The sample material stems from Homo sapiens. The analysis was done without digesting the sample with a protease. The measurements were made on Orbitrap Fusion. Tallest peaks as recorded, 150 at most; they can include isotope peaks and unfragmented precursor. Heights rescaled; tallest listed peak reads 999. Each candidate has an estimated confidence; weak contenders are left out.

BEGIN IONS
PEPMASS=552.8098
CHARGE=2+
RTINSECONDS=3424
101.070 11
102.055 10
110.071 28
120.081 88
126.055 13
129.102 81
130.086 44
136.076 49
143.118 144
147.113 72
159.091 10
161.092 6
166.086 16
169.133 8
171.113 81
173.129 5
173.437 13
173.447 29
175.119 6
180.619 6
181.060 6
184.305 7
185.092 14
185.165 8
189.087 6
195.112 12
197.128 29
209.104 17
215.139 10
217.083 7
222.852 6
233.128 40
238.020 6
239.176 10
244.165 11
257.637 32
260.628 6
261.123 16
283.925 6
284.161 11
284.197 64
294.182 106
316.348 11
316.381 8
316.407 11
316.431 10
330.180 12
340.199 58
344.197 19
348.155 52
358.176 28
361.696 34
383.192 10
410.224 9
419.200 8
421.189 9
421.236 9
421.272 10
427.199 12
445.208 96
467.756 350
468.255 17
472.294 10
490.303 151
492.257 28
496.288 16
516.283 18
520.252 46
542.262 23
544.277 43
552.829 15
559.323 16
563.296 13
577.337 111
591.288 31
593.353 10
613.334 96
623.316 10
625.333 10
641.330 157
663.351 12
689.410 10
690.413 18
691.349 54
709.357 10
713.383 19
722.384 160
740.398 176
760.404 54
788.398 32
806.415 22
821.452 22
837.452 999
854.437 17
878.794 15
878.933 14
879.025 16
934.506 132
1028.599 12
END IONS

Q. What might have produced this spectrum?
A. GLPPYSPVFK
Match confidence: very high

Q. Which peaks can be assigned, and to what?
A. {"120.081": "Imm-F", "129.102": "y1-H2O", "130.086": "y1-NH3", "136.076": "Imm-Y", "143.118": "a2", "147.113": "y1", "169.133": "int(PV-CO)", "171.113": "b2", "185.092": "int(SP)", "195.112": "int(PP)", "197.128": "int(PV)", "233.128": "int(PY-CO)", "261.123": "int(PY)", "284.161": "int(SPV)", "294.182": "y2", "344.197": "int(PVF)", "348.155": "int(PYS)", "358.176": "int(PPY)", "361.696": "y6-H2O^2", "410.224": "y7-H2O^2", "445.208": "int(PPYS)", "467.756": "y8^2", "468.255": "y8^2 iso1", "472.294": "y4-H2O", "490.303": "y4", "542.262": "int(PPYSP)", "544.277": "int(PYSPV)", "559.323": "y5-H2O", "577.337": "y5", "641.330": "int(PPYSPV)", "691.349": "int(PYSPVF)", "722.384": "y6-H2O", "740.398": "y6", "837.452": "y7", "934.506": "y8"}
Likely co-fragmented peptide: AVIVPEGVHAL (2+, m/z 552.83): b3 284.197, y3 340.199, y5 496.288, y6 625.333, y8 821.452